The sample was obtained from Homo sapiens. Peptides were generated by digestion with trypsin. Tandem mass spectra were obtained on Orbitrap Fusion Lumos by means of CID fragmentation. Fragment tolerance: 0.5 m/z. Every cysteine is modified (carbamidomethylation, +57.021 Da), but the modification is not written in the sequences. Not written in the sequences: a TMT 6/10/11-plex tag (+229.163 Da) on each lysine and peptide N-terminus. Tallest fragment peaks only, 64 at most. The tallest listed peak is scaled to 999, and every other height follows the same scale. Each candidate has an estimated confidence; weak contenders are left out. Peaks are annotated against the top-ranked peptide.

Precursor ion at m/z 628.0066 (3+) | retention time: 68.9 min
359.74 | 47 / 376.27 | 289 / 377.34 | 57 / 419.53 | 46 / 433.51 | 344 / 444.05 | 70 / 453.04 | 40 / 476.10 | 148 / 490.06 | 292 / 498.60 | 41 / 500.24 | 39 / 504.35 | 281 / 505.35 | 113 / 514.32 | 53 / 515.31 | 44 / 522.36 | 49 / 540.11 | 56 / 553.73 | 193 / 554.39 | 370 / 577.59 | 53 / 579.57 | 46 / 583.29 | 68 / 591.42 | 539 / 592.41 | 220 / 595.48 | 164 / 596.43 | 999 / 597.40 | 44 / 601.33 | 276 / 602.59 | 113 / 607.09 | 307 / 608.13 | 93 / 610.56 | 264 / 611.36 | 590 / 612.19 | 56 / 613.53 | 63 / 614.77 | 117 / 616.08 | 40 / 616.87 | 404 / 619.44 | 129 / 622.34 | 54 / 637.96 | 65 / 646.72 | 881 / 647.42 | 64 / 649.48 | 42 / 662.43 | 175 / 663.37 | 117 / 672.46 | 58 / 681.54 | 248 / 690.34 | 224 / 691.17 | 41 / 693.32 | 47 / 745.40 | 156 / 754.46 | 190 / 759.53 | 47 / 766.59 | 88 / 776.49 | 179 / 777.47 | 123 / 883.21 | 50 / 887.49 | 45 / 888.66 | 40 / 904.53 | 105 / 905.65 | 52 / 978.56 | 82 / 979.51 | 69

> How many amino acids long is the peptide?
Its length is 12 residues.

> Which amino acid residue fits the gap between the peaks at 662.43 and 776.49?
Here the gap is 114.06, a match for asparagine (N) with its residue mass of 114.04.

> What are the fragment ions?
646.72 is b9 2+, 591.42 is y3, 433.51 is b5 2+, 490.06 is b6 2+, 376.27 is y1, 504.35 is y2, 690.34 is a4 or b10 2+, 592.41 is y3 isotope, 553.73 is b7 2+, 776.49 is y5, 662.43 is y4, 505.35 is y2 isotope, 904.53 is y6, 978.56 is b6, 514.32 is b2, 905.65 is y6 isotope, 359.74 is b4 2+, 887.49 is y6-NH3

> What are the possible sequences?
1. FHGM(+15.99)FLQNASQK [very high, 99%]

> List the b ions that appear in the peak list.
b2, b4, b5, b6, b7 and b9.